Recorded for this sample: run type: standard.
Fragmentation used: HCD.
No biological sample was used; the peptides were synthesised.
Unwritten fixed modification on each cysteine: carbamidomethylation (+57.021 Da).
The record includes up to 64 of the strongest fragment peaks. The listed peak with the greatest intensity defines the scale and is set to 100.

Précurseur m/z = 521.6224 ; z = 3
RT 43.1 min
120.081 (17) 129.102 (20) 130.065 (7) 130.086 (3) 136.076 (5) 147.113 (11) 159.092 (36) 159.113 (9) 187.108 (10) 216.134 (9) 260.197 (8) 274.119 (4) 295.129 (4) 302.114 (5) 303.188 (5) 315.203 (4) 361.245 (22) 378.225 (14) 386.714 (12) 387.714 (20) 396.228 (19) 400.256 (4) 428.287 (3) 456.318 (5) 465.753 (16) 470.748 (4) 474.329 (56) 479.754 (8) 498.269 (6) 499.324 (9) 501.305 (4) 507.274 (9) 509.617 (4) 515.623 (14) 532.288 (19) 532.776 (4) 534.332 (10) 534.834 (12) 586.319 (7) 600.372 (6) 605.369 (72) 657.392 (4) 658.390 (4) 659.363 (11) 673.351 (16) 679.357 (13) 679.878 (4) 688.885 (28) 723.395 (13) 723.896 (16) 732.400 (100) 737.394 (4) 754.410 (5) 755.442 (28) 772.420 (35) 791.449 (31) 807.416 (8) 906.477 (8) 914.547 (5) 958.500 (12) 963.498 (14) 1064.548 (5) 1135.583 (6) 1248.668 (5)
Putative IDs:
* VSKLATGDWMLTLK (0.99)
Theoretical neutral mass: 1561.8538 Da; Intensity explained: 75%
Annotation: 129.102 y_1-H2O, 130.086 y_1-NH3, 147.113 y_1, 159.092 immonium W, 159.113 a_2, 187.108 b_2, 216.134 SK internal, 260.197 y_2, 274.119 DW-CO internal, 302.114 DW internal, 303.188 y_5^2+, 315.203 b_3, 361.245 y_3, 386.714 b_8^2+, 387.714 y_6-NH3^2+, 396.228 y_6^2+, 400.256 SKLA internal, 428.287 b_4, 456.318 y_4-H2O, 470.748 b_9-H2O^2+, 474.329 y_4, 479.754 b_9^2+, 499.324 b_5, 515.623 precursor-H2O^3+, 532.776 y_9^2+, 600.372 b_6, 605.369 y_5, 657.392 b_7, 679.878 y_12-H2O^2+, 688.885 y_12^2+, 723.395 y_13-H2O^2+, 723.896 y_13-H2O^2+ isotope, 732.400 y_13^2+, 754.410 b_8-H2O, 772.420 b_8, 791.449 y_6, 906.477 y_7, 958.500 b_9, 963.498 y_8, 1064.548 y_9, 1135.583 y_10, 1248.668 y_11